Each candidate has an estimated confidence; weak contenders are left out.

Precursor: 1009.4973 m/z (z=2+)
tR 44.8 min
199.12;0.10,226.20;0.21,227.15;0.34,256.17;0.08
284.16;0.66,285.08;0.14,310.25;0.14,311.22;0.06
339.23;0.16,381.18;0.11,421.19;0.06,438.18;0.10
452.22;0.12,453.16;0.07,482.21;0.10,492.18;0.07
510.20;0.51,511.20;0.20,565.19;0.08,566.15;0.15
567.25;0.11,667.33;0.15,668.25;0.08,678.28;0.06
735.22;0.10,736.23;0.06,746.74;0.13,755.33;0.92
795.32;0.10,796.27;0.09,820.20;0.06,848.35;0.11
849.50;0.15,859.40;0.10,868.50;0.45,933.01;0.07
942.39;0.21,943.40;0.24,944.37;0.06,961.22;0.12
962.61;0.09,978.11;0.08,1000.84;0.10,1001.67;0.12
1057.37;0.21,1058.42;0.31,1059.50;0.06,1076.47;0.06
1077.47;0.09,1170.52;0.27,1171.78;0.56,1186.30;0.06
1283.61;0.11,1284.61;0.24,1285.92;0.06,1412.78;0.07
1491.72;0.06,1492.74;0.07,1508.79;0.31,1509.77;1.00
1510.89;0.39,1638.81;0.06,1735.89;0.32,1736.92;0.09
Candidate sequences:
  PGEPEPQILDFQTQQYK	very high
Modified residues: none
Bonds covered: 12 of 16
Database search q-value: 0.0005
Protein match: Peroxisomal acyl-coenzyme A oxidase 1 (ACOX1, Q15067)
Position in protein: 314-330
Measured neutral mass: 2016.980 Da
Stretches of unproven order: P1-E3, P6-Q7, Y16-K17
Interpreted peaks: 256.17 a3; 284.16 b3; 310.25 y2; 381.18 b4; 421.19 y3-NH3; 438.18 y3; 482.21 a5; 492.18 b5-H2O; 510.20 b5; 511.20 b5 isotope; 566.15 y4; 667.33 y5; 668.25 y5 isotope; 735.22 b7; 736.23 b7 isotope; 755.33 y12++; 795.32 y6; 848.35 b8; 942.39 y7; 943.40 b9-H2O; 961.22 y16++ or b9; 1057.37 y8; 1058.42 b10-H2O; 1076.47 b10; 1170.52 y9; 1283.61 y10; 1491.72 y12-NH3; 1492.74 y12-NH3 isotope; 1508.79 y12

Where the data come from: The study's record names Homo sapiens and Human coronavirus OC43. Protease: trypsin. The instrument was Orbitrap Fusion Lumos, and the fragmentation method was HCD. Fragments were measured at unit resolution, so match them within 0.5 m/z.